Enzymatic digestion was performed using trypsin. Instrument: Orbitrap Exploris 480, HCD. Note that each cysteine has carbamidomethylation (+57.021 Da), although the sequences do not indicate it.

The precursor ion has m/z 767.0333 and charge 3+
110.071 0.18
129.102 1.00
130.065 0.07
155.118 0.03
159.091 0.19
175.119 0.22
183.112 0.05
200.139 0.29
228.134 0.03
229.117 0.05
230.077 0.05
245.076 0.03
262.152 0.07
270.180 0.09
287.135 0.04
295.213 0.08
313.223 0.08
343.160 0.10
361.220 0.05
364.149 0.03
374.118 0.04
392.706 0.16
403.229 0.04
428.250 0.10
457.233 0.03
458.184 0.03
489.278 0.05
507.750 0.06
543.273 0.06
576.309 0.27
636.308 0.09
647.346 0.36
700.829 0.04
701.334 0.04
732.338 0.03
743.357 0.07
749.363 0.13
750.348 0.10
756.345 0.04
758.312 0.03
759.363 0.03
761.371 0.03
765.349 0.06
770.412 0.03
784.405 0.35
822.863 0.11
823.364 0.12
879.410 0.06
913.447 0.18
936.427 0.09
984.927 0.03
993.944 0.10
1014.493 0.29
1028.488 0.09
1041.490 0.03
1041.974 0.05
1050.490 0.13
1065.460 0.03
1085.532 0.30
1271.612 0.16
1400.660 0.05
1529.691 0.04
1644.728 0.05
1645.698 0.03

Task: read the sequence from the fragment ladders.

Precursor record: m/z 767.0333 | charge 3+ | neutral mass 2298.078 Da.

y series from the C-terminal end, starting value H2O + H+ (19.018):
y1 175.119: +156.101 = R
y2 262.152: +87.033 = S
y3 361.220: +99.068 = V
y4 489.278: +128.058 = Q
y5 576.309: +87.031 = S
y6 647.346: +71.037 = A
y7 784.405: +137.059 = H
y8 913.447: +129.042 = E
y9 1014.493: +101.046 = T
y10 1085.532: +71.039 = A
y11 1271.612: +186.080 = W
y12 1400.660: +129.048 = E
y13 1529.691: +129.031 = E
y14 1644.728: +115.037 = D
Delta (MH+ - last y): 654.36 = a gap, left open

Reading the b ions from the N-terminus, with a proton (1.007) as the start:
b2 200.139: +199.132 = maybe A + K; order not shown
b3 313.223: +113.084 = L/I
b4 428.250: +115.027 = D
b(n) 1028.488: +600.238 = a gap, left open

The complement of y 1644.728 lies 227.11 from b 428.250: maybe L/I + N, or Q + V; order not shown

What the steps support is [gap 199.132]LD[gap 227.11]DEEWATEHASQVSR; they leave the rest open. Mass does not tell L from I, so L stands for either.

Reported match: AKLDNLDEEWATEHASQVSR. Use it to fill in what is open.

199.132: AK, 199.132 by calculation
227.11: NL, 227.127 by calculation
Calculated mass 2298.088 Da; observed 2298.078 Da.

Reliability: 99%
Peak annotations: 110.071 H immonium; 159.091 W immonium; 175.119 y1; 183.112 b2-NH3; 200.139 b2; 228.134 internal-NL; 229.117 internal-LD; 230.077 internal-DN; 245.076 internal-DE; 262.152 y2; 287.135 internal-ASQ; 295.213 b3-H2O; 313.223 b3; 343.160 internal-LDN; 361.220 y3; 374.118 internal-DEE; 392.706 y7++; 428.250 b4; 458.184 internal-DNLD; 489.278 y4; 507.750 y9++; 543.273 y10++; 576.309 y5; 636.308 y11++; 647.346 y6; 700.829 y12++; 701.334 y12++ iso1; 743.357 y19+++; 756.345 y13-H2O++; 765.349 y13++; 784.405 y7; 822.863 y14++; 823.364 y14++ iso1; 879.410 y15++; 913.447 y8; 936.427 y16++; 984.927 y17-H2O++; 993.944 y17++; 1014.493 y9; 1028.488 b9; 1041.974 y18-NH3++; 1050.490 y18++; 1085.532 y10; 1271.612 y11; 1400.660 y12; 1529.691 y13; 1644.728 y14